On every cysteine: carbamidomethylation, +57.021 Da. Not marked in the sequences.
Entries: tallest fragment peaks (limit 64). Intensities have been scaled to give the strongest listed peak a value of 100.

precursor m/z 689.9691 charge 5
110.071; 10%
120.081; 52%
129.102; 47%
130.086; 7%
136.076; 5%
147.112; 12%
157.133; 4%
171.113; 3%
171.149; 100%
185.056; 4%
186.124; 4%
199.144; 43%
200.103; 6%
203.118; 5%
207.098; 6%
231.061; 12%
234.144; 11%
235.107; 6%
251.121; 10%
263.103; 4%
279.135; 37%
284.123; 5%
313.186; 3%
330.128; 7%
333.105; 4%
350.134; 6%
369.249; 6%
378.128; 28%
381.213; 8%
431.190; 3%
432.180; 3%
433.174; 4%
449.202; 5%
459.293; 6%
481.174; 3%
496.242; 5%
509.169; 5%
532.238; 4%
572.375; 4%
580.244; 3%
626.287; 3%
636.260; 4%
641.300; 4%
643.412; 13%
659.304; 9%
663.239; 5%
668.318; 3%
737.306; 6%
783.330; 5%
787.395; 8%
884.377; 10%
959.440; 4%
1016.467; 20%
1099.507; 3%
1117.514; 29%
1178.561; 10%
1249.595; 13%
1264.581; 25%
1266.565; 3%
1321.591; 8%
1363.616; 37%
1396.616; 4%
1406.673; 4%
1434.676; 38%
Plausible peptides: {"EGKPDAIIALTHIDSDQKGEEITGNAVALAQIK": 0.60, "none of these": 0.40}
Measured neutral mass: 3444.809 Da
Explained peaks: 110.071 [immonium H] | 129.102 [y1-H2O] | 130.086 [y1-NH3] | 147.112 [y1] | 459.293 [y4] | 572.375 [y5] | 643.412 [y6]

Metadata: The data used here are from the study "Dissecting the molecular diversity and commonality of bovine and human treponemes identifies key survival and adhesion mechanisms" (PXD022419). Recorded for this sample: material: cell pellet. Peptides were produced with trypsin as the protease. Data acquired on Q Exactive.